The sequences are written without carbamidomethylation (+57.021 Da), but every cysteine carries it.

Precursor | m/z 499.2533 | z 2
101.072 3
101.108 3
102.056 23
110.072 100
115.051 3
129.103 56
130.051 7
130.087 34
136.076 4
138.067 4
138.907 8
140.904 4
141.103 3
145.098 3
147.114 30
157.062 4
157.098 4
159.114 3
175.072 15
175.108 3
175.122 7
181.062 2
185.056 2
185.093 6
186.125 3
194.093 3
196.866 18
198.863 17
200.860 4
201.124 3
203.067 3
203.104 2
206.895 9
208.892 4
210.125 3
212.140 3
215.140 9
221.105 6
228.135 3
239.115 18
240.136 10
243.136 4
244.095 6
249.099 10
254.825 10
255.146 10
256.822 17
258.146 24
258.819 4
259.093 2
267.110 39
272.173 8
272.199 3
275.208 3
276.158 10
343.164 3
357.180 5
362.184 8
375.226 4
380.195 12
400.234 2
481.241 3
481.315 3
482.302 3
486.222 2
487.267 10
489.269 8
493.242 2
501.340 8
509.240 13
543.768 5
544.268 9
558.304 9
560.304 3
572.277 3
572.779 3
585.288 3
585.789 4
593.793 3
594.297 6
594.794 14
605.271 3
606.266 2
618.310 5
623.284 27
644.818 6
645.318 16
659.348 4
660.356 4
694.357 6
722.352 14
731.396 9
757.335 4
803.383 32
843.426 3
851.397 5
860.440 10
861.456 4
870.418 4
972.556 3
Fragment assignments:
ion	m/z
imm K	101.108
imm E	102.056
imm H	110.072
y1-H2O	129.103
y1-NH3	130.087
y1	147.114
internal-EI-CO	215.140
a2	239.115
internal-EI	243.136
internal-EN	244.095
b2-H2O	249.099
y2-H2O	258.146
b2	267.110
y2	276.158
internal-ENV	343.164
internal-IEN	357.180
b3-H2O	362.184
y3	375.226
b3	380.195
a4	481.241
internal-EIEN	486.222
y4	489.269
b4	509.240
b5-H2O	605.271
y5	618.310
b5	623.284
a6	694.357
b6	722.352
y6	731.396
b7	851.397
y7	860.440
Peptide call: HEIENVEK
Posterior probability: 99%
PTMs: none; Molecular formula: C42H68N12O16; Error: +4.4 ppm; Bonds covered: 7 of 7; Neutral mass: 996.492 Da; Stretches of unproven order: none

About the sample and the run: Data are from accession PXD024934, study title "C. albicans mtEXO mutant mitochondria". Sample from Candida albicans. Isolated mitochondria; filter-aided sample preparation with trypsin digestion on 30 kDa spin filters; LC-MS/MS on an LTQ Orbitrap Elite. Sample conditions: material: isolated mitochondria; extract: FASP trypsin digest. Proteolytic enzyme: trypsin. Recorded with HCD fragmentation (instrument: LTQ Orbitrap Elite).